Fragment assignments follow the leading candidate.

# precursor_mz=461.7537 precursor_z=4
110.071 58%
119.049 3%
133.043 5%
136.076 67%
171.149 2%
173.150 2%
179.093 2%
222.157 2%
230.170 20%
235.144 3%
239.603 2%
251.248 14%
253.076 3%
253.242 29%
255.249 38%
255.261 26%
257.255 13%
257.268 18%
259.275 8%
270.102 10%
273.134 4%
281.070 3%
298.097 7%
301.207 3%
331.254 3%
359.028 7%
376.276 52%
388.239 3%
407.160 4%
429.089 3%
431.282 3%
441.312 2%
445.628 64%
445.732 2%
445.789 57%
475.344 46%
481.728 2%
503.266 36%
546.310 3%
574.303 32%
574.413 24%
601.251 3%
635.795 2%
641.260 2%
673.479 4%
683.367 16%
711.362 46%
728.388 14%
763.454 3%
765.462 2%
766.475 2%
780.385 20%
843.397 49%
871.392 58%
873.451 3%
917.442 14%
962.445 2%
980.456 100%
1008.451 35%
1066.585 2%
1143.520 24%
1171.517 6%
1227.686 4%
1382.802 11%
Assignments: 376.276 y1 | 475.344 y2 | 574.413 y3 | 673.479 y4 | 301.207 b1 | 388.239 b2 | 503.266 b3 | 574.303 b4 | 711.362 b5 | 871.392 b6 | 1008.451 b7 | 1171.517 b8 | 635.795 b9^2 | 546.310 a4 | 683.367 a5 | 843.397 a6 | 980.456 a7 | 1143.520 a8 | 270.102 HC[Carbamidomethyl]-CO internal | 298.097 HC[Carbamidomethyl] internal | 110.071 Imm-H | 133.043 Imm-C(cam) | 136.076 Imm-Y | 230.170 tag ion
Match: [TMT6plex]-ASDAHC[Carbamidomethyl]HYVVVK[TMT6plex]
Match probability: 99%
Formula: C76[13C]8H132N20[15N]2O22S
Monoisotopic mass: 1842.9816 Da
Precursor mass error: +2.2 ppm
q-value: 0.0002

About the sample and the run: Sample source (organism): Cyprinodon variegatus. Conditions of this sample: run type: fraction series; material: liver; sex: male; TMT mix: 5 ethinyl estradiol 100 ng/L pools and 5 solvent control (DMSO) pools; time: 7 days exposure. Digestion of the proteins employed trypsin. The experiment used LTQ Orbitrap Elite as its mass spectrometer.